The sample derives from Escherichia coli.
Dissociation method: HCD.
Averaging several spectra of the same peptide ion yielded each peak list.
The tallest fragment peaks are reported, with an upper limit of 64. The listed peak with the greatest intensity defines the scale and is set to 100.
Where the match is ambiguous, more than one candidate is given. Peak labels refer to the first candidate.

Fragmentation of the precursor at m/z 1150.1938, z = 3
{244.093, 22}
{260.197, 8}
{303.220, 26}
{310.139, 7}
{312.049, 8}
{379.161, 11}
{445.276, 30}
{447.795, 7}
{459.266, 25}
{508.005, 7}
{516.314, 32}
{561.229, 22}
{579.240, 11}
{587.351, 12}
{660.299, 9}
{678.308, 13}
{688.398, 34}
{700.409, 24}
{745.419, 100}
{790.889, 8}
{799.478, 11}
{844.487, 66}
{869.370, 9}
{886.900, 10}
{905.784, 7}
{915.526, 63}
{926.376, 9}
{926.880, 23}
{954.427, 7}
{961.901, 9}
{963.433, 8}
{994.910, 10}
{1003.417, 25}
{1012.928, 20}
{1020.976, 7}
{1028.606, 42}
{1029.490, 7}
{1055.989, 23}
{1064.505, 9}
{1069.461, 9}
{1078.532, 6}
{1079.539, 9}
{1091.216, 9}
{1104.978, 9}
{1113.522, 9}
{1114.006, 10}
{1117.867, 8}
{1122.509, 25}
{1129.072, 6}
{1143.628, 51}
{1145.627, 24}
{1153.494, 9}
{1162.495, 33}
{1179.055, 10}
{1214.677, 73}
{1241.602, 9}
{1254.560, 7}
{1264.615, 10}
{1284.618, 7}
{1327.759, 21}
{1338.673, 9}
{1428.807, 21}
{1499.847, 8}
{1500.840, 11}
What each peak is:
244.093 → b_3
260.197 → y_2
445.276 → y_4
516.314 → y_5
561.229 → b_6-H2O
579.240 → b_6
587.351 → y_6
660.299 → b_7-H2O
678.308 → b_7
688.398 → y_7
745.419 → y_8
844.487 → y_9
915.526 → y_10
926.376 → b_17-H3PO4++
961.901 → b_18-H3PO4++
1028.606 → y_11
1055.989 → y_21++
1143.628 → y_12
1214.677 → y_13
1327.759 → y_14
1428.807 → y_15
1499.847 → y_16
1500.840 → y_16 isotope
Putative peptide: DAGYTAVIS(ph)HRSGET(ph)EDATIADLAVGTAAGQIK
Confidence in the match: 35%
Other possibilities: DAGYTAVIS(ph)HRS(ph)GETEDATIADLAVGTAAGQIK [35%]; DAGYTAVISHRS(ph)GET(ph)EDATIADLAVGTAAGQIK [25%]